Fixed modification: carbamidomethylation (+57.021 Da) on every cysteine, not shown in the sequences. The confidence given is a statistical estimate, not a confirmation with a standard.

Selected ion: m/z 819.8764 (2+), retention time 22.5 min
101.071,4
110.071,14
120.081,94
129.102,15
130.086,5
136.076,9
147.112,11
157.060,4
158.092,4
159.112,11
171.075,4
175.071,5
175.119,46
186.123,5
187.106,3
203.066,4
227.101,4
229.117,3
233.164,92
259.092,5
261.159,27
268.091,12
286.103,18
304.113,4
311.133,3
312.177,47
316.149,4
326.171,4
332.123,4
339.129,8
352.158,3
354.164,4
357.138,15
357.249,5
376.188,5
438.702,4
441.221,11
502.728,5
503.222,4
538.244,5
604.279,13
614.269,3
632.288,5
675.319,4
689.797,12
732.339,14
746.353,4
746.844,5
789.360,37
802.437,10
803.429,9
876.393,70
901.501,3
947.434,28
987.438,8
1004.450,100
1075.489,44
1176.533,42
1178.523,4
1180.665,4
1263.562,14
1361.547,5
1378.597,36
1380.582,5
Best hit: FLN[+0.9840]STAGASGGAYEHR (99%)
Mods: deamidation on N3
Molecular formula: C70H103N21O25
Precursor mass error: -3.1 ppm
Organism: Homo sapiens
Matched peaks: 175.119 [y1] | 312.177 [y2] | 441.221 [y3] | 604.279 [y4] | 675.319 [y5] | 732.339 [y6] | 789.360 [y7] | 876.393 [y8] | 438.702 [y8++] | 947.434 [y9] | 1004.450 [y10] | 502.728 [y10++] | 1075.489 [y11] | 538.244 [y11++] | 1176.533 [y12] | 1263.562 [y13] | 632.288 [y13++] | 1378.597 [y14] | 689.797 [y14++] | 746.353 [y15++] | 261.159 [b2] | 376.188 [b3] | 158.092 [y1-NH3] | 987.438 [y10-NH3] | 233.164 [a2] | 175.071 [int. N[+0.9840]S-CO] | 203.066 [int. N[+0.9840]S] | 229.117 [int. LN[+0.9840]] | 286.103 [int. N[+0.9840]ST-H2O] | 304.113 [int. N[+0.9840]ST] | 316.149 [int. LN[+0.9840]S] | 110.071 [immonium H] | 120.081 [immonium F] | 136.076 [immonium Y]

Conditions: The analysed material came from Homo sapiens. Sample details: run type: fraction series; strain: MHCC97H; material: cells; health: hepatocellular carcinoma; method: Q Exactive, data-dependent LC-MS/MS. Fragmented by HCD.